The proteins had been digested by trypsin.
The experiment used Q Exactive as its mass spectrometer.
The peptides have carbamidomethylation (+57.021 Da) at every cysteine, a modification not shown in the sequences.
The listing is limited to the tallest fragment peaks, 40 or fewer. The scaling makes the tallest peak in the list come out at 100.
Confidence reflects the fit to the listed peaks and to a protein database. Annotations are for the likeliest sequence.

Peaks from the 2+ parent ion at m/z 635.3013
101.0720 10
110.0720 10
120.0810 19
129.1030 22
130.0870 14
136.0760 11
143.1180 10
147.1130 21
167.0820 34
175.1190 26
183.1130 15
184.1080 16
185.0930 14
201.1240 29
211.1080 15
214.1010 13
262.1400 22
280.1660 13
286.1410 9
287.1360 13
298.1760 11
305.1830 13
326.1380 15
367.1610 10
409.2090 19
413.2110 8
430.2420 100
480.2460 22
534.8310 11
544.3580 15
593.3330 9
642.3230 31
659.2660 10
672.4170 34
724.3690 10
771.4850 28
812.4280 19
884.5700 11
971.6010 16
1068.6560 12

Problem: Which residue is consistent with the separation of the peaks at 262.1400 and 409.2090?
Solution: Difference 147.0690, in line with phenylalanine (F) (residue mass 147.0684).

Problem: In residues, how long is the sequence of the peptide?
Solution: A total of 11 residues.

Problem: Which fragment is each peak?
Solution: a1 101.0720, imm. F 120.0810, y1-H2O 129.1030, y1-NH3 130.0870, y1 147.1130, y2 262.1400, int(TGQ) 287.1360, y3 409.2090, y4 480.2460, y5 593.3330, b6-H2O 659.2660, y6 724.3690

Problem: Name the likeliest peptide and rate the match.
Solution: QMTGQMLAFDK (confidence 99%)